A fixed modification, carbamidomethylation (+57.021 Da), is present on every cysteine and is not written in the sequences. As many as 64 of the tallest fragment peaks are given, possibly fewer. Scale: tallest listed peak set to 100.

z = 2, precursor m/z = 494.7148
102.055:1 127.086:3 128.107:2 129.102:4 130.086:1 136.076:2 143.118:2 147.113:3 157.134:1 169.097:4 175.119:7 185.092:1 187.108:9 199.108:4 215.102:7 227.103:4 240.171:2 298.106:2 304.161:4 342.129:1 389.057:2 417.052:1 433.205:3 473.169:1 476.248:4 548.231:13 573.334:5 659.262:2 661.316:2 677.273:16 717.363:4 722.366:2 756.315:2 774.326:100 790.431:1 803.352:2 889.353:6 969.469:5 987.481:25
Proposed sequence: VDPEDEER
Match probability: 99%
Other possibilities: n/a
Monoisotopic mass: 987.4145 Da
Precursor mass error: +0.5 ppm
Share of listed intensity explained: 69%
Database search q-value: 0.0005
Measured neutral mass: 987.415 Da
Fragment annotation: 774.326 (y6), 677.273 (y5), 548.231 (y4), 187.108 (a2), 215.102 (b2), 175.119 (y1), 889.353 (y7), 199.108 (internal PE-CO), 227.103 (internal PE), 304.161 (y2), 433.205 (y3), 756.315 (y6-H2O), 659.262 (y5-H2O), 102.055 (imm(E)), 342.129 (internal DPE)

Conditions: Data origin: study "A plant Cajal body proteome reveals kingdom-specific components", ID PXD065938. Origin (species): Nicotiana benthamiana. The sample: material: leaf nuclear fractions and isolated Cajal bodies; extract: fluorescence-activated sorted nuclei and particles, crosslink reversed; method: label-free, Orbitrap Exploris 480, top20 HCD; pooled peak list. The sample was digested using trypsin. Processing: isotope clusters collapsed and converted to charge 1; other peaks left as measured.